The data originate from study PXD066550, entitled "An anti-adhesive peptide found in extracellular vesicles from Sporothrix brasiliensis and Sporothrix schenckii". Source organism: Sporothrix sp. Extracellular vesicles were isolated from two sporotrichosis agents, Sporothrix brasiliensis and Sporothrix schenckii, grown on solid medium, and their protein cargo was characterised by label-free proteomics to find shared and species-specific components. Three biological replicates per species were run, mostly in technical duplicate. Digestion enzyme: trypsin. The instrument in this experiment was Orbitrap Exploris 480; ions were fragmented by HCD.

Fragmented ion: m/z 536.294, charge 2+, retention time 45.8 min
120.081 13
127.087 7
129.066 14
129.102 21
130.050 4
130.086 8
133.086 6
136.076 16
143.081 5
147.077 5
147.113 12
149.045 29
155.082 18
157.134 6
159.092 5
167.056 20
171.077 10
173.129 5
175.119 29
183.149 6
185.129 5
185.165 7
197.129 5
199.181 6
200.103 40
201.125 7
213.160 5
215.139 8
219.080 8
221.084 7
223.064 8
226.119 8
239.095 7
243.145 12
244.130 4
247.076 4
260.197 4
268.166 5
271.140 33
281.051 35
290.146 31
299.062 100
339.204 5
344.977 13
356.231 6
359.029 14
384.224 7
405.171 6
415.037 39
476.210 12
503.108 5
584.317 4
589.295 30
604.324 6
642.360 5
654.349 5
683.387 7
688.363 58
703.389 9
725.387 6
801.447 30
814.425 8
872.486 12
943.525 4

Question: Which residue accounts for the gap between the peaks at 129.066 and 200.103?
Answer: Delta = 71.037; match: alanine (A) (residue mass 71.037).

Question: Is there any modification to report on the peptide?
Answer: No, none to report.

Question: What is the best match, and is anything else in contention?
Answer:
1) GAAAIVLADDR - near certain, 99%

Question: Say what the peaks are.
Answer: 129.07: b2; 175.12: y1; 200.10: b3; 243.15: a4; 271.14: b4; 290.15: y2; 356.23: a5; 384.22: b5; 405.17: y3; 476.21: y4; 589.30: y5; 688.36: y6; 801.45: y7; 872.49: y8; 943.53: y9

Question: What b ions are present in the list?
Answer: b2, b3, b4 and b5.

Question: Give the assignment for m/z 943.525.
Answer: The peak at m/z 943.525 is assigned to y9, which represents the last 9 residues (AAIVLADDR), charge 1+.